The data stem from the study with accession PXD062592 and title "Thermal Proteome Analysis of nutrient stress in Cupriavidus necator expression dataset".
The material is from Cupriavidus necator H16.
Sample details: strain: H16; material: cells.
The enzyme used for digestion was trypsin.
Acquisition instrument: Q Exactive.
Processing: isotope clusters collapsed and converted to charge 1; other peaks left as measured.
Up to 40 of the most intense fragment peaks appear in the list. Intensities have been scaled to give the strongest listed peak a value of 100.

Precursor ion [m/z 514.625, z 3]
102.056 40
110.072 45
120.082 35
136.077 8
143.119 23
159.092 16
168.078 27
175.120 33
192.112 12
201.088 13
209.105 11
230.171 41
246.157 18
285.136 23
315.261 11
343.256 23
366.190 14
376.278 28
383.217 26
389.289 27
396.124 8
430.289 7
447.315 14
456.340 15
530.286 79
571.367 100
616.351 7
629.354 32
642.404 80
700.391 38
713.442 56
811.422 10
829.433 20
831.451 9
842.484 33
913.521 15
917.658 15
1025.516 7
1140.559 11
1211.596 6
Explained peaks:
| m/z | ion |
|---|---|
| 102.056 | immonium E |
| 110.072 | immonium H |
| 120.082 | immonium F |
| 175.120 | y1 |
| 192.112 | y3^2 |
| 201.088 | internal-AE |
| 209.105 | internal-HA |
| 230.171 | intact tag |
| 246.157 | y2 |
| 285.136 | internal-FH |
| 315.261 | a1 |
| 343.256 | b1 |
| 366.190 | y3-NH3 |
| 383.217 | y3 |
| 456.340 | b2 |
| 530.286 | y4 |
| 571.367 | b3 |
| 629.354 | y5 |
| 642.404 | b4 |
| 700.391 | y6 |
| 713.442 | b5 |
| 811.422 | y7-H2O |
| 829.433 | y7 |
| 842.484 | b6 |
| 913.521 | b7 |
Best candidate: (+229.16)-ILDAAEAVFHAR - 99%
Chemical formula: C67[13C]4H113N18[15N]O19
Theoretical neutral mass: 1540.8565 Da
Backbone bonds with an ion: 11 of 11